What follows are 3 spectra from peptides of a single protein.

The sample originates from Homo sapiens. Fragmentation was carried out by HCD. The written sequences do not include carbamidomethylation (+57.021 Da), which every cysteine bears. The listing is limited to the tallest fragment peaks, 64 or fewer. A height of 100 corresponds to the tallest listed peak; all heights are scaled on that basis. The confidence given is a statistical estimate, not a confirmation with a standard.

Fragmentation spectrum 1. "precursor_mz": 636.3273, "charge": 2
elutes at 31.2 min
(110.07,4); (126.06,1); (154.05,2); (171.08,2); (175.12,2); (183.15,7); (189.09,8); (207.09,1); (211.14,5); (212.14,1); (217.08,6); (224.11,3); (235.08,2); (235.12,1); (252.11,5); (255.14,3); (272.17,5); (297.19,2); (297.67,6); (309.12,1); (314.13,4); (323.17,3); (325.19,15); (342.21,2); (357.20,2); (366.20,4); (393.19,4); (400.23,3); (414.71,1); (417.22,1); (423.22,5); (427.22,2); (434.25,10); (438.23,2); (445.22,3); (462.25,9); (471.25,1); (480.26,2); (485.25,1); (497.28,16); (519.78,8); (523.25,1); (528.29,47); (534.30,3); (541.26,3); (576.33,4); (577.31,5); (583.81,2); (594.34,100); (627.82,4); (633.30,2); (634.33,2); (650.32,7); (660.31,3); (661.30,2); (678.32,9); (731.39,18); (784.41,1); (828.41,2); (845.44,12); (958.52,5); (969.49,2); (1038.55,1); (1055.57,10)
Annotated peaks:
110.07 imm H
175.12 y1
183.15 internal PL-CO
189.09 a2
211.14 internal PL
217.08 b2
224.11 internal NH-CO
235.12 internal HP
252.11 internal NH
255.14 y2-NH3
272.17 y2
297.67 y6 2+
314.13 b3
323.17 internal PPGA
325.19 internal PLN
366.20 y7 2+
400.23 y4
414.71 y8-NH3 2+
423.22 y8 2+
427.22 b4
462.25 internal PLNH
471.25 y9-NH3 2+
497.28 y5
519.78 y10-NH3 2+
523.25 b5-H2O
528.29 y10 2+
541.26 b5
577.31 y6-NH3
583.81 y11-H2O 2+
594.34 y6
627.82 prec-NH3 2+
650.32 a6
660.31 b6-H2O
661.30 b6-NH3
678.32 b6
731.39 y7
828.41 y8-NH3
845.44 y8
958.52 y9
1038.55 y10-NH3
1055.57 y10
Possible sequences:
1) SEPLNHPPGAPR | 0.99

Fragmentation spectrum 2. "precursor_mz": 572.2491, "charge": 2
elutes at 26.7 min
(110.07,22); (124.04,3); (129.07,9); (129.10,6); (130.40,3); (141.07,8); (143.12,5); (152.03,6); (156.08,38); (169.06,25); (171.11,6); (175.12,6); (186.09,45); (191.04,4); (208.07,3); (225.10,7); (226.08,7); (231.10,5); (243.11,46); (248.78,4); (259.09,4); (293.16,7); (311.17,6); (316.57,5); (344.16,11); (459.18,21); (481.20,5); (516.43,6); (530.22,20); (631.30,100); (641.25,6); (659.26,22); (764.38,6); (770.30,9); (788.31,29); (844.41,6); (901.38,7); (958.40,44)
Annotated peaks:
110.07 imm H
143.12 internal GL-CO
156.08 y1
169.06 b2-NH3
171.11 internal GL
186.09 b2
225.10 b3-H2O
226.08 b3-NH3
231.10 internal EE-CO
243.11 b3
259.09 internal EE
344.16 y3
459.18 y4
530.22 y5
641.25 y6-H2O
659.26 y6
770.30 y7-H2O
788.31 y7
958.40 y9
Possible sequences:
1) GQGLEEADTSH | 0.98

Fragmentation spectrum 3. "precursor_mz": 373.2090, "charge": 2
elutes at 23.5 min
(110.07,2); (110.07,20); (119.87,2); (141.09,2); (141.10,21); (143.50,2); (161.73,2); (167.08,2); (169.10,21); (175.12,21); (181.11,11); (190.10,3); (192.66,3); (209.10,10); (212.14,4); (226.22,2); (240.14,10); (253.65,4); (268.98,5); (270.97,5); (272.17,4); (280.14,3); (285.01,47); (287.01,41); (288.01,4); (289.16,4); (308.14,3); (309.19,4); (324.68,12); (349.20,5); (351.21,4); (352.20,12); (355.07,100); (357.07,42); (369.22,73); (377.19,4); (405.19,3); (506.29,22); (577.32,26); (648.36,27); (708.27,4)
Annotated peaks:
110.07 imm H
141.10 a2
169.10 b2
175.12 y1
181.11 internal AH-CO
209.10 internal AH
212.14 a3
240.14 b3
253.65 y4 2+
272.17 y2
280.14 internal AAH
289.16 y5 2+
324.68 y6 2+
349.20 a4
351.21 y3-H2O
352.20 y3-NH3
369.22 y3
377.19 b4
506.29 y4
577.32 y5
648.36 y6
Possible sequences:
1) PAAHPPR | 0.99

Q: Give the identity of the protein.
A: Nesprin-4 (SYNE4, Q8N205).

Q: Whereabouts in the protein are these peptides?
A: SEPLNHPPGAPR (13-24), PAAHPPR (70-76), GQGLEEADTSH (285-295).

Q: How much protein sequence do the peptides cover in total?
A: They cover 30 of 404 residues (7%).